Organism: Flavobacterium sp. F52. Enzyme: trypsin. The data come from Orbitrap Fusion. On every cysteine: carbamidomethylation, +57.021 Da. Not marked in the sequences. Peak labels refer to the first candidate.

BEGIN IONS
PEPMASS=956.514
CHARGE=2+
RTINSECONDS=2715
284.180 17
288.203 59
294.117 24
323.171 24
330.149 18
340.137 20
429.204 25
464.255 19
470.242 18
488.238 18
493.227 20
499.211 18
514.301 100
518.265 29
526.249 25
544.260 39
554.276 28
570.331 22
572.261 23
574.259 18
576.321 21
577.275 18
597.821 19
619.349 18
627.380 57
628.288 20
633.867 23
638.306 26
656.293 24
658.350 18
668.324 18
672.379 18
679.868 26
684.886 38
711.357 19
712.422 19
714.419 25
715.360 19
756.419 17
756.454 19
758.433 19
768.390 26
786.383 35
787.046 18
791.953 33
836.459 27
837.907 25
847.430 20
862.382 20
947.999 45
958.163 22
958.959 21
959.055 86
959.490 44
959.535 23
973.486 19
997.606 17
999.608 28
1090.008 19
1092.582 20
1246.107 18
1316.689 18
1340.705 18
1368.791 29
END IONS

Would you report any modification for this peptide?
No, nothing to report.

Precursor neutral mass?
Take the m/z, subtract 1.00728, multiply what remains by 2, and you get 1911.013 Da.

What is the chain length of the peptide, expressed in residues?
16 amino acid residues.

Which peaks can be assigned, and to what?
- 288.203: y2
- 514.301: y4
- 627.380: y5
- 756.419: y6
- 997.606: y8
- 1368.791: y11
- 684.886: y11^2+
- 791.953: y13^2+
- 544.260: b5
- 786.383: b7
- 619.349: y10-H2O^2+
- 526.249: b5-H2O
- 768.390: b7-H2O
- 947.999: p-NH3^2+

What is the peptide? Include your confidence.
DVDTILEEIKEIPELR
Match confidence: very strong